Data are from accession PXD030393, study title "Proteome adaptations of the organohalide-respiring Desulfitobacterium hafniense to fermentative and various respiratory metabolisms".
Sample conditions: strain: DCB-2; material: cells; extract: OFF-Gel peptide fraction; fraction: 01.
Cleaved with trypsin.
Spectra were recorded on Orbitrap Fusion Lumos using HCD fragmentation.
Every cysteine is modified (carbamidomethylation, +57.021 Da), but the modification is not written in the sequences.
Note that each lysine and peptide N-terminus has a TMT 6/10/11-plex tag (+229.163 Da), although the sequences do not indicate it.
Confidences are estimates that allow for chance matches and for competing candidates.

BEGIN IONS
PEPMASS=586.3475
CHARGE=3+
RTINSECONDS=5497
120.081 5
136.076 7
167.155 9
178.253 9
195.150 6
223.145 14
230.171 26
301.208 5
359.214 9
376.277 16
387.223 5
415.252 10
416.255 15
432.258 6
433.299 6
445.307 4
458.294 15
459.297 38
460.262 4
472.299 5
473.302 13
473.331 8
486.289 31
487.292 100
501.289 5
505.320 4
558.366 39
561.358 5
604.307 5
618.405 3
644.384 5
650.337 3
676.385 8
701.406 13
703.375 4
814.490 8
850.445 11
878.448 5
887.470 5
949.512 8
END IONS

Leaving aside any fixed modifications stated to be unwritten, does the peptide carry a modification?
Yes, this peptide has deamidation on N10.

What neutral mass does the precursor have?
The m/z less the proton mass (1.00728), all multiplied by 3, is 1756.021 Da.

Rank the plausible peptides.
  TEIAGLIGPN[+0.9840]GAGK 95%

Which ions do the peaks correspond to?
cleaved tag 230.17
y1 376.28
y6 2+ 387.22
y2 433.30
b2 460.26
y4 561.36
b4 644.38
y5 676.39
b5 701.41
b6 814.49

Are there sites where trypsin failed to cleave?
No site was missed.

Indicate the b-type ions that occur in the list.
b2, b4, b5 and b6.

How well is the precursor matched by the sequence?
Theoretical m/z = 586.3452, thus error = +4.0 ppm.

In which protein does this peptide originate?
ABC transporter related (Dhaf_4923, B8G0I1), residues 37 to 50.